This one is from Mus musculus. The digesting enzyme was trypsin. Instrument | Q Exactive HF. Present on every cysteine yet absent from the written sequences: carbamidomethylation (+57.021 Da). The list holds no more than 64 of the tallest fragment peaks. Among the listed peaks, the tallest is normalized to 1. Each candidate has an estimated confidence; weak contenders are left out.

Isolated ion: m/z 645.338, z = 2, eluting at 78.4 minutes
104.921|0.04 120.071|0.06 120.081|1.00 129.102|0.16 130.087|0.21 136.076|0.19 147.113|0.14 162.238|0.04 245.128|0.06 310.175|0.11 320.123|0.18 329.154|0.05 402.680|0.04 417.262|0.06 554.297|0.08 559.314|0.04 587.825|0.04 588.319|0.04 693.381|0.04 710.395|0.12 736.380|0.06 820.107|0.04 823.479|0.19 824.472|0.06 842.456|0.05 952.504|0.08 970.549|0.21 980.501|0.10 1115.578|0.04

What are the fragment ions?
{"imm(F)": 120.081, "y7+": 970.549, "y1-NH3+": 130.087, "y6+": 823.479, "imm(Y)": 136.076, "b3+": 320.123, "y1-H2O+": 129.102, "y1+": 147.113, "y5+": 710.395, "y2+": 310.175, "b8+": 980.501, "y4+": 554.297, "a8+": 952.504, "internal PF": 245.128, "internal FIR": 417.262, "b6+": 736.380, "y5-NH3+": 693.381, "y9++": 587.825, "y8++": 559.314}

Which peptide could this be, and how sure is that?
DGFFIRPFYK, probability 0.99

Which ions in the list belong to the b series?
b3, b6 and b8.

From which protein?
E3 ubiquitin-protein ligase NEDD4 (Nedd4, P46935), residues 640 to 649; number of other genes with the same peptide: 1.